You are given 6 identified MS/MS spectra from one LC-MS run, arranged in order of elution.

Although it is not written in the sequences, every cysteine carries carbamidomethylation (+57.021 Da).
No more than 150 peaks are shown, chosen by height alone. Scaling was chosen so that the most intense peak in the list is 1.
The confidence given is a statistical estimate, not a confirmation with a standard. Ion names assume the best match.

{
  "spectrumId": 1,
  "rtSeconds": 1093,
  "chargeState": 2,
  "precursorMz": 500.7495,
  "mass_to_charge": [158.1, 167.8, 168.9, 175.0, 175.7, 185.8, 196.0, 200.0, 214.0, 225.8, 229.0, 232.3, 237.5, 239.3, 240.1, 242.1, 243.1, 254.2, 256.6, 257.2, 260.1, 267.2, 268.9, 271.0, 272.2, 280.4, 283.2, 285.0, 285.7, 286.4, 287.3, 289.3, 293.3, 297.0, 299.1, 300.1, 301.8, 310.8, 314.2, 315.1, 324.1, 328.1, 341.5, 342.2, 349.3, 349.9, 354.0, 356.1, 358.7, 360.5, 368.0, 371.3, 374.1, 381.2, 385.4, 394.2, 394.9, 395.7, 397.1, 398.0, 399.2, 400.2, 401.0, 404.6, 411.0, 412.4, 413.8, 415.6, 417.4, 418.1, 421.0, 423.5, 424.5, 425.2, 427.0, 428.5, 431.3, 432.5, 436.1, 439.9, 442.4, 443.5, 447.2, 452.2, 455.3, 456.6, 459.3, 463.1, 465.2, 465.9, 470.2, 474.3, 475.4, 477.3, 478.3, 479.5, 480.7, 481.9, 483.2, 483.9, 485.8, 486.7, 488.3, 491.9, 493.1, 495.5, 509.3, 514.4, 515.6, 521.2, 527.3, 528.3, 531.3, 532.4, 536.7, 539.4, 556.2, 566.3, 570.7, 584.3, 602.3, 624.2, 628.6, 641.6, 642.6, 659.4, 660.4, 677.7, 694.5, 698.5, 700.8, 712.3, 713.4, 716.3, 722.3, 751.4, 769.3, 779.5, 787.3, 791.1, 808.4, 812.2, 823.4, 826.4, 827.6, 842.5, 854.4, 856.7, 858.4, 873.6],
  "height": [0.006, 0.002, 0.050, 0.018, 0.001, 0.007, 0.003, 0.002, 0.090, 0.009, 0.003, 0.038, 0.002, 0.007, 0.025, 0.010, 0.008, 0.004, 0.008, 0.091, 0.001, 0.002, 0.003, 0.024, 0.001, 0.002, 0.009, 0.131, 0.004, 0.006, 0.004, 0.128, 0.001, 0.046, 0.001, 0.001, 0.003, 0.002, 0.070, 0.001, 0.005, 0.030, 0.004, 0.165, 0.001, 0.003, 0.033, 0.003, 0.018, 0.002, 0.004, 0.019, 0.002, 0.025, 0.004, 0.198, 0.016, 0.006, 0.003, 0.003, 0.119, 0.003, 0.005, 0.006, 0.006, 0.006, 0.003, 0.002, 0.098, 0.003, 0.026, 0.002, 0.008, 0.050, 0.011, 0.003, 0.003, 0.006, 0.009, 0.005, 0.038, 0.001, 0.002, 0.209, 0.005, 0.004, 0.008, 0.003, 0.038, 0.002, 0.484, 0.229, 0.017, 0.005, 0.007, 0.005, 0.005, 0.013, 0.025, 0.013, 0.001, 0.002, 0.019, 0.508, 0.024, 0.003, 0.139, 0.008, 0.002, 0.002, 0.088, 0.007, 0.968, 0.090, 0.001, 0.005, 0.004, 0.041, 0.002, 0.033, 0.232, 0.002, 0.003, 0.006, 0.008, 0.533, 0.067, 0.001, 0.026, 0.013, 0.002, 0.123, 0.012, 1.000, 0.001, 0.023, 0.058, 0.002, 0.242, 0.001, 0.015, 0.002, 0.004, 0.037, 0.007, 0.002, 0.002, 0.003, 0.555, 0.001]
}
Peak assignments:
y3 +GGR: 289.3
y4 +Q: 417.4
y5 +G: 474.3
y6 +G: 531.3
y7 +A: 602.3
y8 +G: 659.4
y9 +G: 716.3
y10 +A: 787.3
y10++: 394.2
y11 +A: 858.4
y12++ +A: 465.2
b3 +AAA: 214.0
b5 +AG: 342.2
b7 +GA: 470.2
b8 +G: 527.3
b9 +G: 584.3
b10 +Q: 712.3
b11 +G: 769.3
b12 +G: 826.4
b6-H2O: 381.2
b7-H2O: 452.2
b8-H2O: 509.3
b9-H2O: 566.3
b11-H2O: 751.4
a4: 257.2
a5: 314.2
b6 or y4-H2O: 399.2
precursor-H2O++: 491.9
y5 13C: 475.4
b8 13C: 528.3
y6 13C: 532.4
y8 13C: 660.4
b10 13C: 713.4
b12 13C: 827.6
Potential peptides:
  AAAAGGAGGQGGR, very high, 99%

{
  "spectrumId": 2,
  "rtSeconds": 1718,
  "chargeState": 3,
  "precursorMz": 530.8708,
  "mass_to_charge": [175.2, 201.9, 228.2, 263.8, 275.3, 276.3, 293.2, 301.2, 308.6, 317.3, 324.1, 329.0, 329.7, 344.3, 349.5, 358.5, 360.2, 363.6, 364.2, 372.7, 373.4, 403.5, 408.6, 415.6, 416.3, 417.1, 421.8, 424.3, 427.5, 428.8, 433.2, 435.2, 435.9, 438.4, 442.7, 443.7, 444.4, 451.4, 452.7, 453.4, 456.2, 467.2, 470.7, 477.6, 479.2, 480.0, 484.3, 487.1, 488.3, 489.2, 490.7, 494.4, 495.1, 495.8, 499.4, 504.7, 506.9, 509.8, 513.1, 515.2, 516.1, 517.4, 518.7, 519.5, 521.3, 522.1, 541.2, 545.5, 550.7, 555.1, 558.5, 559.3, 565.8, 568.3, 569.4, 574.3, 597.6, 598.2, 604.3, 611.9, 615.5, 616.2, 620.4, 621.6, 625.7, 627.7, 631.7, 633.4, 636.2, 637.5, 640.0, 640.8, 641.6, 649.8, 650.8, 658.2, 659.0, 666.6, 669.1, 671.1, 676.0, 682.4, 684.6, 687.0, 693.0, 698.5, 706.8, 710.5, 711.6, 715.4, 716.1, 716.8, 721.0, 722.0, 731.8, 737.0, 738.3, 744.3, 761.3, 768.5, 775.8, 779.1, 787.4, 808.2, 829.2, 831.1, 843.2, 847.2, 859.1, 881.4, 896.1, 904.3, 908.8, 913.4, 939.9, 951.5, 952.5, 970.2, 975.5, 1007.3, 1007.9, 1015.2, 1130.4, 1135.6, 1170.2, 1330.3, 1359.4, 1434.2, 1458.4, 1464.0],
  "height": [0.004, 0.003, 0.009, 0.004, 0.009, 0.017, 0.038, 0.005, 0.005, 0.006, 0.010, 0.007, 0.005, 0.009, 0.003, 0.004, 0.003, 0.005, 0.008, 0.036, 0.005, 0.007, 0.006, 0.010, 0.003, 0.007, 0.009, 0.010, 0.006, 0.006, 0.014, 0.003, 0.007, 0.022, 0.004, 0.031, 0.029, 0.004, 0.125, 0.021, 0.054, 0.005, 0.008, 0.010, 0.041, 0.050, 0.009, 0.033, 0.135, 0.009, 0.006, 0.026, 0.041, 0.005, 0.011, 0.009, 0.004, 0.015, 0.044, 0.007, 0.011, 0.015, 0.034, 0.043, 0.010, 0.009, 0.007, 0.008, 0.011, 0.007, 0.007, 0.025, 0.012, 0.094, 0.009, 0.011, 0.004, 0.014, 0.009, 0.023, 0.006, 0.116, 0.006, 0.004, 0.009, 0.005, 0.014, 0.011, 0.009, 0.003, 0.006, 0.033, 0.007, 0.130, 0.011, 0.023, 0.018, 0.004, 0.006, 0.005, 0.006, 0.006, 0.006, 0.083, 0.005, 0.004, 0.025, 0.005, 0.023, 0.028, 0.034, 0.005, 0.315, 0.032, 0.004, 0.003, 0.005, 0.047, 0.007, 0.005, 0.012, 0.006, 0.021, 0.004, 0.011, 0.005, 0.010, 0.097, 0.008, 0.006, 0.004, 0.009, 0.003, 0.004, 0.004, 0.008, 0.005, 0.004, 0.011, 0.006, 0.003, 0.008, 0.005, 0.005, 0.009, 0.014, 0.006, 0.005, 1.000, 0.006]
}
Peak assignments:
y2 +CN: 293.2
y3 +Y: 456.2
y4 +C: 616.2
y5 +A: 687.0
y6 +C: 847.2
b5: 559.3
b7 +GQ: 744.3
b7++: 372.7
b8++ +C: 452.7
b9++ +A: 488.3
b10++ +C: 568.3
b11++ +Y: 649.8
b12 +C: 1458.4
b8-H2O++: 443.7
b11-H2O++: 640.8
b12-H2O++: 721.0
Potential peptides:
  KVTDN(deam)GQCACYCN, high, 95%

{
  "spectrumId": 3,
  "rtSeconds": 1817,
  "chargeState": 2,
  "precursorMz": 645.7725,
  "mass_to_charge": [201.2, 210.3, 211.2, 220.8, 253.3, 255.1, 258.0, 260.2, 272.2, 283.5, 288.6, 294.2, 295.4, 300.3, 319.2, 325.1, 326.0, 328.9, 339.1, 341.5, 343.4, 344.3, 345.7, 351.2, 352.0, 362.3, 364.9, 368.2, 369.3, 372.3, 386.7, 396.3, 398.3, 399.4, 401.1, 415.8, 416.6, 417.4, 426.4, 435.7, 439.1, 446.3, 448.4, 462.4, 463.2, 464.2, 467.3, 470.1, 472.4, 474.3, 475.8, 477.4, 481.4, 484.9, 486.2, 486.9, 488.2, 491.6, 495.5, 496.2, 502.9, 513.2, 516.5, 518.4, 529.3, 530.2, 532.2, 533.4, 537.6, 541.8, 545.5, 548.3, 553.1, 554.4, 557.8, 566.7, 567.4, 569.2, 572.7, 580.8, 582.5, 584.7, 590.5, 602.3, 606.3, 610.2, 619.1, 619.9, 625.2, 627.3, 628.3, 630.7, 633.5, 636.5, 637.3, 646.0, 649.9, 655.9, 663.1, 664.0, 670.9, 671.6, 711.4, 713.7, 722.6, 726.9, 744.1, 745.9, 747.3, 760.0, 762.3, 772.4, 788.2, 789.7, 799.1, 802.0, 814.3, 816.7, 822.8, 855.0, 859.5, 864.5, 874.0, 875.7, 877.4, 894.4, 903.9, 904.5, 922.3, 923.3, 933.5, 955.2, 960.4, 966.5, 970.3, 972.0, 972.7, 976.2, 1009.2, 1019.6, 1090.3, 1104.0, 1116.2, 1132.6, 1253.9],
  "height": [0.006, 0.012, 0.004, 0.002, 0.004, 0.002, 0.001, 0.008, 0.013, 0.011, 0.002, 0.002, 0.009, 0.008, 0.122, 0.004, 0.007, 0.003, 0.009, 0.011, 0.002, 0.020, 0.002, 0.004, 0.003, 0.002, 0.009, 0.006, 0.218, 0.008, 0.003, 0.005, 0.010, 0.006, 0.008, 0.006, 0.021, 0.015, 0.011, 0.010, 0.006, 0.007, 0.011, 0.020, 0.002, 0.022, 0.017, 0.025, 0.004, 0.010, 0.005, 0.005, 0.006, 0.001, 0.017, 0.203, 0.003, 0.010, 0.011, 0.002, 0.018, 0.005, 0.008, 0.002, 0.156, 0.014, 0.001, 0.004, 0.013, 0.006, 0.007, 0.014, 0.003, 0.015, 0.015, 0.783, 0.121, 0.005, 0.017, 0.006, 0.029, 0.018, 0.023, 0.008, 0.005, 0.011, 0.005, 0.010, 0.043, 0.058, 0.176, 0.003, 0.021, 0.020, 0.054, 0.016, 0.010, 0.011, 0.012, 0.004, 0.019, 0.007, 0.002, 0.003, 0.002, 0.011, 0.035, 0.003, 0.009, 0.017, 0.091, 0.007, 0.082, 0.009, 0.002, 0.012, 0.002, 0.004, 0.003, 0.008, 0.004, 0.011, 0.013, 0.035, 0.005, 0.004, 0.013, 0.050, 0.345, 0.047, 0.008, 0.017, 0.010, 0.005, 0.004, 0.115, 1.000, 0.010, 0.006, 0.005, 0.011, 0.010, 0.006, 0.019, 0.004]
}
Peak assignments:
y3 +PPR: 369.3
y4 +C: 529.3
y5 +V: 628.3
y6 +C: 788.2
y8 +PS: 972.7
y8++: 486.9
y9++ +C: 566.7
b3 +SAC: 319.2
b7: 762.3
b8 +C: 922.3
b8-H2O: 904.5
y4 13C: 530.2
b8 13C: 923.3
Potential peptides:
  SACPSCVCPPR, very high, 99%

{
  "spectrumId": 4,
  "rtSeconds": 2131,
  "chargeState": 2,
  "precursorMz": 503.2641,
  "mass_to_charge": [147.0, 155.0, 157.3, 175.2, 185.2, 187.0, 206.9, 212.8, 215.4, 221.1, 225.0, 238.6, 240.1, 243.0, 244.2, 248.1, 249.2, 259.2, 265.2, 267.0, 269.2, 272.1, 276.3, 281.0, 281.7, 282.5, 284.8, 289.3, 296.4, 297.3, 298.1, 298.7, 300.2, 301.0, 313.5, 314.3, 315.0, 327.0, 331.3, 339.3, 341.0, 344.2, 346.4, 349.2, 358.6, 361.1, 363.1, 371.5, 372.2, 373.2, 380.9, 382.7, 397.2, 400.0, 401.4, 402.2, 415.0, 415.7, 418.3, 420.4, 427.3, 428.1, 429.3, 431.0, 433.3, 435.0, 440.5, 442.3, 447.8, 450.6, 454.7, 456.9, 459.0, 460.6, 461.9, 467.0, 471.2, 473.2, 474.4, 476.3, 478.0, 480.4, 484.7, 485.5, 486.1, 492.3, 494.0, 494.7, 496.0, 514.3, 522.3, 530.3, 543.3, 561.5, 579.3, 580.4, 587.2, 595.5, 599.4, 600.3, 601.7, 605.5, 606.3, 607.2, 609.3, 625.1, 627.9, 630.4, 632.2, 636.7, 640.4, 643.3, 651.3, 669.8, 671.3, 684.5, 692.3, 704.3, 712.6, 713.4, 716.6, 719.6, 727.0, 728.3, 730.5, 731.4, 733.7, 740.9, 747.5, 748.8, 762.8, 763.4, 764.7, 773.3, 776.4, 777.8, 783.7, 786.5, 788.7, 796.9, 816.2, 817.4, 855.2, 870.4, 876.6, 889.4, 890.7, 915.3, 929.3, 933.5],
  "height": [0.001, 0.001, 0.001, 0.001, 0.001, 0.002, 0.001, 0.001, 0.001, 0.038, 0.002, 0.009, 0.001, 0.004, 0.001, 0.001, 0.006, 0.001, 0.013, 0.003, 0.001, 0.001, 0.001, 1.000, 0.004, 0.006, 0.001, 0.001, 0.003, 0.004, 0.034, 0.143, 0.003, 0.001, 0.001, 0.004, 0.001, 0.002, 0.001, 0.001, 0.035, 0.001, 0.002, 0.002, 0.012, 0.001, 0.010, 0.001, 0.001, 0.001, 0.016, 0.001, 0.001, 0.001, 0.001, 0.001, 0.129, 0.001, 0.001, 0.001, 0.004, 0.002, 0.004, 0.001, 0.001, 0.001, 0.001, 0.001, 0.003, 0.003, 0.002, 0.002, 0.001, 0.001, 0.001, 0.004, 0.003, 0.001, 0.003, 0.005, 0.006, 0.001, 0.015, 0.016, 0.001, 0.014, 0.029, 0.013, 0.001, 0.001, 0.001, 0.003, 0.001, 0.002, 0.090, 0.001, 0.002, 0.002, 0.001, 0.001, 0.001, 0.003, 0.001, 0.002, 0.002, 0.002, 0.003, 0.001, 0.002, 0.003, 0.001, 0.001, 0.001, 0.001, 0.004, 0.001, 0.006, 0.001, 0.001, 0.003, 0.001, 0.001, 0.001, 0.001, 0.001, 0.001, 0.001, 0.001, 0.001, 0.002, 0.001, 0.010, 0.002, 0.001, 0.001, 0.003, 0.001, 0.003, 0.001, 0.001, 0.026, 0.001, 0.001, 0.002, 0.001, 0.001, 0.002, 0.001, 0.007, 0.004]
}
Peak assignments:
y5: 579.3
y5-H2O++: 281.0
y5 13C: 580.4
Potential peptides:
  EIALSQ(deam)STR, very high, 98%

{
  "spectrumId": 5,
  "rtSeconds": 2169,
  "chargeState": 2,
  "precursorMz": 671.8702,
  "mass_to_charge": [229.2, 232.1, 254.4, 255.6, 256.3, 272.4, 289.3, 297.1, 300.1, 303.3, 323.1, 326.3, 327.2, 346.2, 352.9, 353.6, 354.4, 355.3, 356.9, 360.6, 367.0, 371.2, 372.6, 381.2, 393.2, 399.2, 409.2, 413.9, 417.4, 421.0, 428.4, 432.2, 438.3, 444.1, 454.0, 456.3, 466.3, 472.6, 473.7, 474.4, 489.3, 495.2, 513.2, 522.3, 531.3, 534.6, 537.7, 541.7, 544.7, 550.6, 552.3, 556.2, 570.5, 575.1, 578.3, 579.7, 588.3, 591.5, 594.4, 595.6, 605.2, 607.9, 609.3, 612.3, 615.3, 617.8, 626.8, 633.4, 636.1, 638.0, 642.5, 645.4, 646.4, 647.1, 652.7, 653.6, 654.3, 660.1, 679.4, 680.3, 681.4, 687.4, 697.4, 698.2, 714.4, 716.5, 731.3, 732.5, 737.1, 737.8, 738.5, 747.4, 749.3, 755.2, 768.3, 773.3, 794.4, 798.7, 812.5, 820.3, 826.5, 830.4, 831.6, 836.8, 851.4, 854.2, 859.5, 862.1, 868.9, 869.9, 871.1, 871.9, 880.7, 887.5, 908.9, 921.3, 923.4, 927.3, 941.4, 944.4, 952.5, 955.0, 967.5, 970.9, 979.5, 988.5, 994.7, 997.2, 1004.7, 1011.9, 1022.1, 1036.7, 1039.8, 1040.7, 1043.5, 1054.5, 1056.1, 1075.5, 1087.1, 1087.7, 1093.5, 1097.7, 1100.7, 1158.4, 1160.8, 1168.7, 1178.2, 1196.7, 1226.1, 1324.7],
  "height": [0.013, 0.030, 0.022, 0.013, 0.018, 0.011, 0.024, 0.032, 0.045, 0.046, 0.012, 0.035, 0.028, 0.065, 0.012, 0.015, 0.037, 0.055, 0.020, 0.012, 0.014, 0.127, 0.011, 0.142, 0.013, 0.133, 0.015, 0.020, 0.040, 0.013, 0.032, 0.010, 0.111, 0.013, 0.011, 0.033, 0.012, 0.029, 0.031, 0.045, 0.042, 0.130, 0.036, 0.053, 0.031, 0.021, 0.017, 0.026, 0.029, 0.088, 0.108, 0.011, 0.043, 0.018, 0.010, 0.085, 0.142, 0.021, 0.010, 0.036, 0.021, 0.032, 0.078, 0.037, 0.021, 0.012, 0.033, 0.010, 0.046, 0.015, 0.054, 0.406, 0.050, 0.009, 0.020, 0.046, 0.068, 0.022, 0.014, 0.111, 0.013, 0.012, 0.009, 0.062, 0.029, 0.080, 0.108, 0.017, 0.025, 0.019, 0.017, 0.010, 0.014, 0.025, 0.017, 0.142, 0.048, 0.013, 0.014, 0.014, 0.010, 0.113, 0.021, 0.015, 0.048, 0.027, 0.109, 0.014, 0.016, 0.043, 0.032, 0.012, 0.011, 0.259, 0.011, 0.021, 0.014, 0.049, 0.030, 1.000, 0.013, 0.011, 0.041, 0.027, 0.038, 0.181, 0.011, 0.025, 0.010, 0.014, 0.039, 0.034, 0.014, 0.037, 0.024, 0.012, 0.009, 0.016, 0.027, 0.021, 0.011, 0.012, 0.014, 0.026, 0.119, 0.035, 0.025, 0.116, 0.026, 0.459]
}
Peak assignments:
y3 +GVK: 303.3
y5 +SV: 489.3
y8 +GGQ: 731.3
y9 +Q: 859.5
y10 +E: 988.5
y10++: 495.2
y12++ +AV: 579.7
b4: 355.3
b6 +EQ: 612.3
b10: 941.4
b11 +V: 1040.7
b13 +GV: 1196.7
y8-NH3: 714.4
a5: 456.3
y8 13C: 732.5
Potential peptides:
  IAAVEQGGQSVGVK, very high, 99%

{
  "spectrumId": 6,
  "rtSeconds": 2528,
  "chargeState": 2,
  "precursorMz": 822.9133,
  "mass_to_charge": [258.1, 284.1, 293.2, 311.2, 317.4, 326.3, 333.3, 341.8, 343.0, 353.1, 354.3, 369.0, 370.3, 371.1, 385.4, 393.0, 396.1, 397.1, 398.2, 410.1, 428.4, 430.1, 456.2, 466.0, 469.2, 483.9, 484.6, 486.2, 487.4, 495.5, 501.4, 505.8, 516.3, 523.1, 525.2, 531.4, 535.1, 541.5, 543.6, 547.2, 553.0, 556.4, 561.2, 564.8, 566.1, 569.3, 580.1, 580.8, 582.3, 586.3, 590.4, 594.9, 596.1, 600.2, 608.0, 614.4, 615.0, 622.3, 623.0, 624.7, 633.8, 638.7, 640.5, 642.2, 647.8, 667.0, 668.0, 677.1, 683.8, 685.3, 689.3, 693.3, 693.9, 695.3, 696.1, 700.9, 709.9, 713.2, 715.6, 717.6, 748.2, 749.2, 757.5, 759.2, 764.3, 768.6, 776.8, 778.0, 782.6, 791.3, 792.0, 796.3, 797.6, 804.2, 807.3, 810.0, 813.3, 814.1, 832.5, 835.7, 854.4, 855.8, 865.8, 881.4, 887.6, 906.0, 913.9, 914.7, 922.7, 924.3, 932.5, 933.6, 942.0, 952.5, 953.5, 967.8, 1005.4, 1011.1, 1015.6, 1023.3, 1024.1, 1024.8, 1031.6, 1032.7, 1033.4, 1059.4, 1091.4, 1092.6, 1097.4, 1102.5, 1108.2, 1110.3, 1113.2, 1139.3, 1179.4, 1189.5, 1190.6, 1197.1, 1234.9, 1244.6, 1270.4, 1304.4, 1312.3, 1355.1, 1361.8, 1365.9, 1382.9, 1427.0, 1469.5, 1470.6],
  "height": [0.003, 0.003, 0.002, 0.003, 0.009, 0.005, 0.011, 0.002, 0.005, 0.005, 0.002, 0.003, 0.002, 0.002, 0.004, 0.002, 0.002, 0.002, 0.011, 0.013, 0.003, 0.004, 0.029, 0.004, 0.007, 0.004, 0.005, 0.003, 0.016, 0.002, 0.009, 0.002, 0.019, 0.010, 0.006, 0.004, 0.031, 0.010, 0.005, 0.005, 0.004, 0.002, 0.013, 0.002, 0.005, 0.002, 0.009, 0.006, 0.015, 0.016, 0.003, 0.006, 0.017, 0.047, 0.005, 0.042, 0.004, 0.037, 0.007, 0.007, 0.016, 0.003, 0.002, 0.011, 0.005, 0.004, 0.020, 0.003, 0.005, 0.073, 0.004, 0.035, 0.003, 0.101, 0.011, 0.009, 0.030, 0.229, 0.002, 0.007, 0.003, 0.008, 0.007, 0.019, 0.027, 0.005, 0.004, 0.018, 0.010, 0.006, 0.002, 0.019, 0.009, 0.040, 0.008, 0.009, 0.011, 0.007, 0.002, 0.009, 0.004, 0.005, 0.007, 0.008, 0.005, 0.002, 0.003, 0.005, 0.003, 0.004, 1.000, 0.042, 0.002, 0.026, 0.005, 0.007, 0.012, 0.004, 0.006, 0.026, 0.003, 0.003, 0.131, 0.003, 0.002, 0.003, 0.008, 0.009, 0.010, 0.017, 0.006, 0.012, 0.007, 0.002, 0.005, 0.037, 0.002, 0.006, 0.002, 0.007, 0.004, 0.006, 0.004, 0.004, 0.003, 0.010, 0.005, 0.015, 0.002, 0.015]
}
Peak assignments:
y5: 535.1
y6 +S: 622.3
y7 +A: 693.3
y8 +A: 764.3
y10 +PA: 932.5
y11 +V: 1031.6
y13 +SA: 1189.5
y16++ +GGN(deam): 709.9
b5: 456.2
b7 +SA: 614.4
b8 +V: 713.2
b11 +PAA: 952.5
b12 +A: 1023.3
b8-H2O: 695.3
a8: 685.3
y10 13C: 933.6
b11 13C: 953.5
y11 13C: 1032.7
y13 13C: 1190.6
Potential peptides:
  ILGGN(deam)SAVPAAASSDASR, high, 95%

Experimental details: Sampled organism(s): Nephila pilipes. The sample: material: dragline silk. Peptides were generated by digestion with trypsin. Instrument for these spectra: LTQ Orbitrap. Fragment masses are of low resolution, good to about 0.5 m/z.